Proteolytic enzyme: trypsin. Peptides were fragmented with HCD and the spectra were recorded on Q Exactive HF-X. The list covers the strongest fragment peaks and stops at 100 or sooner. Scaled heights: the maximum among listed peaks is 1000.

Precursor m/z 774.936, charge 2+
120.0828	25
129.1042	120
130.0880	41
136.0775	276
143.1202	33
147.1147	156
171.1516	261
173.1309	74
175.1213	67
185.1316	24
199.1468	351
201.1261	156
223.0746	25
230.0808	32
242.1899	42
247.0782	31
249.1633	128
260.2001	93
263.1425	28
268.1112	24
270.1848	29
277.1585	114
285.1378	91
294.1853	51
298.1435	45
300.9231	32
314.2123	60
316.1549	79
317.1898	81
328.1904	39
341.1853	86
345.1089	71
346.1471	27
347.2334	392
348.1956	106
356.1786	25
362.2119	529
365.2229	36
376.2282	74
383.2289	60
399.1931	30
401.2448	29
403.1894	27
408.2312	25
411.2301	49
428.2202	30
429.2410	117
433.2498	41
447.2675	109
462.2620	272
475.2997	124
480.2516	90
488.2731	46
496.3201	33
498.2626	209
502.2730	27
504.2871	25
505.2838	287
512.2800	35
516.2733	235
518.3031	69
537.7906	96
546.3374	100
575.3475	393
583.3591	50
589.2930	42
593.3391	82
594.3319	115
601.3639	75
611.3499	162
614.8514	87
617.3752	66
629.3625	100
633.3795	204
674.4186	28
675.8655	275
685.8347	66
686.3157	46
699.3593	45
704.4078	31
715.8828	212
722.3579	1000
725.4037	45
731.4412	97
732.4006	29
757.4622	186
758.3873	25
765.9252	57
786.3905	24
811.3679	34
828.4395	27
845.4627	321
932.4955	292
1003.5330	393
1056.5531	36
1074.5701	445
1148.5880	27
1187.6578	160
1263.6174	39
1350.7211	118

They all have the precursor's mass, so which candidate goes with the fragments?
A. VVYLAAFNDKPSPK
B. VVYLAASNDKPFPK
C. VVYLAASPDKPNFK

Candidate C.

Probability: 0.99
Fragment assignments: y1 = 147.11, y2 = 294.19, y3 = 408.23, y4 = 505.28, y5 = 633.38, y7 = 845.46, y8 = 932.50, y9 = 1003.53, y9++ = 502.27, y10 = 1074.57, y10++ = 537.79, y11 = 1187.66, y11++ = 594.33, y12 = 1350.72, y12++ = 675.87, y13++ = 725.40, b2 = 199.15, b3 = 362.21, b4 = 475.30, b5 = 546.34, b6 = 617.38, b7 = 704.41, y1-H2O = 129.10, y1-NH3 = 130.09, y2-NH3 = 277.16, y7-NH3 = 828.44, y10-H2O = 1056.55, a2 = 171.15, precursor-H2O++ = 765.93, int. LA = 185.13, int. VY = 263.14, int. PDK = 341.19, int. YLA = 348.20, int. VYL = 376.23, int. SPDK = 428.22, int. VYLA = 447.27, int. PDKPNF = 699.36, immonium F = 120.08, immonium Y = 136.08